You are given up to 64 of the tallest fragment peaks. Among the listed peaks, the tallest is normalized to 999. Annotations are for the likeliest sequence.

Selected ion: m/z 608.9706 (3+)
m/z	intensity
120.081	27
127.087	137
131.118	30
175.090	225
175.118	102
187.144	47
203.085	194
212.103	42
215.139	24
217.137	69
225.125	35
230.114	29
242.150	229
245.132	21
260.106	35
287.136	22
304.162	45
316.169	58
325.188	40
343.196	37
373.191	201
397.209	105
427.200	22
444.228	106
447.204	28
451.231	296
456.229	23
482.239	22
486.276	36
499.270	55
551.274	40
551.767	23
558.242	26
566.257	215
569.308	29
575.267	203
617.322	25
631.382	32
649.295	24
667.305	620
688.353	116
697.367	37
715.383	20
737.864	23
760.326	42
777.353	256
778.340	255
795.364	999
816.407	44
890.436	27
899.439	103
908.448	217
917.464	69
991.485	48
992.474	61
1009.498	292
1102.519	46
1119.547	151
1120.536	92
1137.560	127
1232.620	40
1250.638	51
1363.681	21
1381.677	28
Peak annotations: 175.118 y1 +R | 304.162 y2 +E | 451.231 y3 +F | 566.257 y4 +D | 667.305 y5 +T | 795.364 y6 +Q | 908.448 y7 +L | 1009.498 y8 +T | 1137.560 y9 +Q | 1250.638 y10 +I | 1381.677 y11 +M | 203.085 b2 +AM | 316.169 b3 +L | 444.228 b4 +Q | 575.267 b5 +M | 688.353 b6 +I | 816.407 b7 +Q | 917.464 b8 +T | 287.136 y2-NH3 | 649.295 y5-H2O | 777.353 y6-H2O | 778.340 y6-NH3 | 890.436 y7-H2O | 991.485 y8-H2O | 992.474 y8-NH3 | 1119.547 y9-H2O | 1120.536 y9-NH3 | 1232.620 y10-H2O | 427.200 b4-NH3 | 558.242 b5-NH3 | 175.090 a2 | 187.144 internal TL-CO | 212.103 internal QT-H2O | 215.139 internal TL | 217.137 internal ML-CO | 230.114 internal QT | 242.150 internal LQ | 245.132 internal ML | 260.106 internal QM | 325.188 internal IQT-H2O | 343.196 internal IQT | 373.191 internal MLQ | 486.276 internal LQMI | 120.081 immonium F
Sequence: AMLQMIQTLQTDFER
P(correct): 99%
Also possible: none
Molecular formula: C78H129N21O25S2; Share of listed intensity explained: 87%; Precursor neutral mass: 1823.890 Da

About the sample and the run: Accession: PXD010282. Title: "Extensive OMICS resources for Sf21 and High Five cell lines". Species in the dataset: Spodoptera frugiperda and Trichoplusia ni. Sample conditions: strain: High Five; material: cells; extract: tryptic peptides, high pH reversed-phase prefractionated; method: MaxQuant Andromeda peak list, HCD FTMS. The digest was prepared with trypsin. Processing: isotope clusters collapsed and converted to charge 1; other peaks left as measured.